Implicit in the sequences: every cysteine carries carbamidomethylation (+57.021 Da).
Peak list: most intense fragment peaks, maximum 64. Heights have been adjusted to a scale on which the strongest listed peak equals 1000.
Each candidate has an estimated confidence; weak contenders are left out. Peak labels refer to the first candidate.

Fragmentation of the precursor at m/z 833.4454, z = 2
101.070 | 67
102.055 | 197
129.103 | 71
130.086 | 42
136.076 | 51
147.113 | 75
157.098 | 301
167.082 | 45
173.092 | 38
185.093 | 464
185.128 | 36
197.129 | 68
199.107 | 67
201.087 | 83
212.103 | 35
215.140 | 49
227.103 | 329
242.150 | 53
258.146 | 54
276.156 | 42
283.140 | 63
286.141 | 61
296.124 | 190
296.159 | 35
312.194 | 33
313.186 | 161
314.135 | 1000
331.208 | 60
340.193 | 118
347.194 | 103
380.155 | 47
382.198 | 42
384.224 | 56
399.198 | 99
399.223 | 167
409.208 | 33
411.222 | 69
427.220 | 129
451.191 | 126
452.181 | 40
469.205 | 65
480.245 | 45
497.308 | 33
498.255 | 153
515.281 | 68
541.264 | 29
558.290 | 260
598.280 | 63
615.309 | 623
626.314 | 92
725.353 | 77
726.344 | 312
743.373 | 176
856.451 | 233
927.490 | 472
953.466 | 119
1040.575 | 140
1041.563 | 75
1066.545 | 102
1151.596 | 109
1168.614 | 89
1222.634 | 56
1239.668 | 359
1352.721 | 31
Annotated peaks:
147.11: y1
276.16: y2
347.19: y3
558.29: y5
615.31: y6
743.37: y7
856.45: y8
927.49: y9
1040.58: y10
1239.67: y12
185.09: b2
314.14: b3
427.22: b4
498.26: b5
626.31: b6
129.10: y1-H2O
130.09: y1-NH3
258.15: y2-H2O
541.26: y5-NH3
598.28: y6-NH3
725.35: y7-H2O
726.34: y7-NH3
1151.60: y11-NH3
1222.63: y12-NH3
167.08: b2-H2O
296.12: b3-H2O
409.21: b4-H2O
480.25: b5-H2O
157.10: a2
286.14: a3
399.22: a4
173.09: internal AE-CO
185.13: internal IA
199.11: internal PE-CO
201.09: internal AE
212.10: internal PN
227.10: internal PE
242.15: internal QL
283.14: internal QGP
313.19: internal IAQ
384.22: internal AQLA
411.22: internal PEIA
101.07: Q immonium
102.06: E immonium
Assignment: SPEIAQLAIQGPNAEK
Reliability: very strong
Modifications: none
Formula: C72H120N20O25
Precursor mass error: +1.7 ppm
Share of listed intensity explained: 84%
From protein: aminomethyltransferase (gcvT, S5ZVJ4)
Protein positions: 137-152
Measured neutral mass: 1664.876 Da
Stretches of unproven order: S1-P2, P12-N13

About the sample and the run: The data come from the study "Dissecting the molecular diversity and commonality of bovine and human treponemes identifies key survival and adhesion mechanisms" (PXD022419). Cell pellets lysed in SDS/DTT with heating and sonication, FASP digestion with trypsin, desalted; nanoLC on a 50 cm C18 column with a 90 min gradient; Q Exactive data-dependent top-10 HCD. Conditions of this sample: organism: Treponema pedis; material: cell pellet. enzyme=trypsin. For these measurements the instrument was Q Exactive.